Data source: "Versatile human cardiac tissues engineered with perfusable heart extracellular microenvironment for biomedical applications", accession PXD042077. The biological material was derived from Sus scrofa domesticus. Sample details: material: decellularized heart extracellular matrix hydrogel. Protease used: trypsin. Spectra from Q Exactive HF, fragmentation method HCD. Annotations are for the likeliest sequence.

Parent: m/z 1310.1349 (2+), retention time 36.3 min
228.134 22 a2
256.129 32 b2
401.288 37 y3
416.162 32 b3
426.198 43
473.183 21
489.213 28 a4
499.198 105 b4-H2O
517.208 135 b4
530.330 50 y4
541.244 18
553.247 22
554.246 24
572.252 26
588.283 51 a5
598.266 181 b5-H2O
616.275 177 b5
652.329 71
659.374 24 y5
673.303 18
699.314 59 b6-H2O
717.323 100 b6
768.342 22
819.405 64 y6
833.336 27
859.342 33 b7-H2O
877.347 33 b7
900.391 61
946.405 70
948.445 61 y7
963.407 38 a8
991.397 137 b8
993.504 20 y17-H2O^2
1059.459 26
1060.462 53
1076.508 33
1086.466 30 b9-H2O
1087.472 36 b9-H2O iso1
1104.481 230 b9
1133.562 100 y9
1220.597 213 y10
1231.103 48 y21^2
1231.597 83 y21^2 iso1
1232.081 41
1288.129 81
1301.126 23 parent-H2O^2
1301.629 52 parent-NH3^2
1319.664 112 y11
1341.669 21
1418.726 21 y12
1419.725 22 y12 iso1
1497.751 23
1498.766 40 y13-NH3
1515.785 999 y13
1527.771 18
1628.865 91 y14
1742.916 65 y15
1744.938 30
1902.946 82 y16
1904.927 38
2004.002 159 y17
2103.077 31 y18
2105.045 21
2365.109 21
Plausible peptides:
1. (+57.02)-TPC(+57.02)TVTC(+57.02)NIPVVSGKEC(+57.02)EEIIR: 90%
Modified residues: carbamidomethylation on the N-terminus, carbamidomethylation on C3, carbamidomethylation on C7 and carbamidomethylation on C17 | Chemical formula: C108H183N31O38S3 | Error: +1.9 ppm | Intensity explained: 82% | Bonds covered: 18 of 21 | Neutral mass: 2618.255 Da